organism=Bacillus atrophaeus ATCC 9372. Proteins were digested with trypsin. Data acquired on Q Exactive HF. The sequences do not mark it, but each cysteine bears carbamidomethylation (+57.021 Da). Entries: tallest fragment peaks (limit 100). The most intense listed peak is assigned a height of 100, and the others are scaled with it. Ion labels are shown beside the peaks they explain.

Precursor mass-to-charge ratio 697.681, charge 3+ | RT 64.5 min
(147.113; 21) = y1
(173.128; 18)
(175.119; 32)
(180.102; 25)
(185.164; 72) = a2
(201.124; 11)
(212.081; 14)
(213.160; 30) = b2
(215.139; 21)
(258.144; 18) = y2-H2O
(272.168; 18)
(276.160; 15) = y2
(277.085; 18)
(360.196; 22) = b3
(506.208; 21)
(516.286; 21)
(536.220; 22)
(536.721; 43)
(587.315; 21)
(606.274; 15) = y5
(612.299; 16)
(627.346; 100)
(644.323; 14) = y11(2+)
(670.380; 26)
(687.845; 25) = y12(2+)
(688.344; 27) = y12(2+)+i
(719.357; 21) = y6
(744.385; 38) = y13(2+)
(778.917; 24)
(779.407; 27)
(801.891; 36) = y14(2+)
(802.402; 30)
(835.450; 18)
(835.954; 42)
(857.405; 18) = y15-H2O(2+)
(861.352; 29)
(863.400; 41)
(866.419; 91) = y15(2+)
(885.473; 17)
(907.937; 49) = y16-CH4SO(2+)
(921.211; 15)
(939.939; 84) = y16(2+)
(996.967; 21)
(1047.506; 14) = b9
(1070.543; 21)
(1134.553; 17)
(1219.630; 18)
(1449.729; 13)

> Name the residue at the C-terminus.
Lysine [K].

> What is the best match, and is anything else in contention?
VLM(ox)EDISSREPVLSNEEK
Estimated probability: 99%
Close rivals: none

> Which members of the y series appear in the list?
y1, y2, y5, y6, y11, y12, y13, y14, y15 and y16.

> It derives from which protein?
Response regulator aspartate phosphatase (BATR1942_09930, A0ABN3ZBF2), residues 61 to 78.

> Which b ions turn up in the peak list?
b2, b3 and b9.

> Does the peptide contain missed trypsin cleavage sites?
1; cleavage was missed after R9.